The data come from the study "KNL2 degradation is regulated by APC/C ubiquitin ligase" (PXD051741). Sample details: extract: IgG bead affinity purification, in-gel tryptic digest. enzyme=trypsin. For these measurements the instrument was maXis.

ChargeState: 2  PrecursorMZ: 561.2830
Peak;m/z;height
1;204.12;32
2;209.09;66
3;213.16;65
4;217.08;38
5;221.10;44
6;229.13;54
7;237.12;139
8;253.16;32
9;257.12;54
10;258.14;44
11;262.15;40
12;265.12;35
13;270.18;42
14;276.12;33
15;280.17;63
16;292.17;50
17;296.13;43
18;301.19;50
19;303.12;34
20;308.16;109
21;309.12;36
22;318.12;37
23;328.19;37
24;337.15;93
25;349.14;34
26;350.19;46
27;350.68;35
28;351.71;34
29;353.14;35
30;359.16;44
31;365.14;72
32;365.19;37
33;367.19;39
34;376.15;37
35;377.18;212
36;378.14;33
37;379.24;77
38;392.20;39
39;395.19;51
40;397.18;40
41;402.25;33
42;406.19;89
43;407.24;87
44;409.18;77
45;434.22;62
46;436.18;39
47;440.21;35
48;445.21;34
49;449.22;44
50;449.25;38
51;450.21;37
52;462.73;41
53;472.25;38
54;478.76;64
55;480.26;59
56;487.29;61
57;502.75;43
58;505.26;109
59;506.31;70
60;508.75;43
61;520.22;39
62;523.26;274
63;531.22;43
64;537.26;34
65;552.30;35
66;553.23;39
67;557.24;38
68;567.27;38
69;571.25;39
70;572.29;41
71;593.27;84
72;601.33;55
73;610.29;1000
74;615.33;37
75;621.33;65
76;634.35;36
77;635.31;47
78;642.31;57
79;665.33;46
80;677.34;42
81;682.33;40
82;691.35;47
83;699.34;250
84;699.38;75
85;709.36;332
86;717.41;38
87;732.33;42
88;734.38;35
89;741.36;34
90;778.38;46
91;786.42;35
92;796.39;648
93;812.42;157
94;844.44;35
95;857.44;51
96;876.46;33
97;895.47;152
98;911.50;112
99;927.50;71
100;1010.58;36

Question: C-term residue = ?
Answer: R (arginine).

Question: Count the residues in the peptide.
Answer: Number of residues: 11.

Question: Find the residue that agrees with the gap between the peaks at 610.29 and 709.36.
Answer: The gap comes to 99.07. The residue that fits is valine (V), residue mass 99.07.

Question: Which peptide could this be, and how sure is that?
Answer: {"EPVSVSGGYAR": 0.99}

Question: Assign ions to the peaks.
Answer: b2-18 = 209.09 | y2-17 = 229.13 | b3-18 = 308.16 | SGGY internal = 365.14 | y3-17 = 392.20 | b4-18 = 395.19 | y5 = 523.26 | y6-17 = 593.27 | y6 = 610.29 | y7-18 = 691.35 | y7 = 709.36 | y8-18 = 778.38 | y8 = 796.39 | y9 = 895.47